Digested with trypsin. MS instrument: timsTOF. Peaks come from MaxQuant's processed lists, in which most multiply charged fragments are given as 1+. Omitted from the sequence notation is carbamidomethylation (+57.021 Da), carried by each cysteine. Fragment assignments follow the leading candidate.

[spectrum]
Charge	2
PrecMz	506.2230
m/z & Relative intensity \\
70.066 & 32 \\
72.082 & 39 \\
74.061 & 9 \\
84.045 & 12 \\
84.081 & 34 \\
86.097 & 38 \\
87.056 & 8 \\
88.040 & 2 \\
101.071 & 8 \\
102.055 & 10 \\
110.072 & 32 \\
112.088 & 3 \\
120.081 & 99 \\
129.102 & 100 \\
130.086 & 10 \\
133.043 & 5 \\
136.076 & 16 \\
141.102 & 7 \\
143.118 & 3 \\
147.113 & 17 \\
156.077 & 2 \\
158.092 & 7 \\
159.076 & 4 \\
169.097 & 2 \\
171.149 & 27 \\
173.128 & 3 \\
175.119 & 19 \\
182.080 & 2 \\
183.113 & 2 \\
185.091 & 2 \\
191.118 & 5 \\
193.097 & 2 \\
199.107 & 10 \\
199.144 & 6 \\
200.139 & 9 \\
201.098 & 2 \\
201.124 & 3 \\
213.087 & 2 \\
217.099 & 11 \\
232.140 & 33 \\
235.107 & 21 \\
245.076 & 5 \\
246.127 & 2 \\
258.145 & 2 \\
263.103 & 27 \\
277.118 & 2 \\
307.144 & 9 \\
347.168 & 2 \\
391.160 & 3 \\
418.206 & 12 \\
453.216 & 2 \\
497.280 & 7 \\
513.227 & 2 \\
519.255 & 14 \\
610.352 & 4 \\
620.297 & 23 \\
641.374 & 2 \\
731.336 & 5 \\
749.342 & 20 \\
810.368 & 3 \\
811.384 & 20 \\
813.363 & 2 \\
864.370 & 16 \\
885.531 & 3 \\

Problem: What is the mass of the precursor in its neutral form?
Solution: Subtract 1.00728 from the m/z and multiply the result by 2: 1010.431 Da.

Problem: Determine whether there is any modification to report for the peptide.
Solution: Negative.

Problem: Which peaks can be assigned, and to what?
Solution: y1+ (175.119) | y2+ (232.140) | y3+ (347.168) | y4+ (418.206) | y5+ (519.255) | y6+ (620.297) | y7+ (749.342) | y8+ (864.370) | b2+ (263.103) | y1-NH3+ (158.092) | y7-H2O+ (731.336) | a2+ (235.107) | T immonium (74.061) | E-H2O immonium (84.045) | D immonium (88.040) | E immonium (102.055) | R-NH3 immonium (112.088) | F immonium (120.081)

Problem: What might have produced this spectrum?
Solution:
- FDETTADGR (confidence 0.99)

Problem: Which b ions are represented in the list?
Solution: b2.

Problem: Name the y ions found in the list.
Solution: y1, y2, y3, y4, y5, y6, y7 and y8.

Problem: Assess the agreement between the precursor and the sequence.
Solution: By calculation the m/z is 506.2225, which means an error of +0.9 ppm.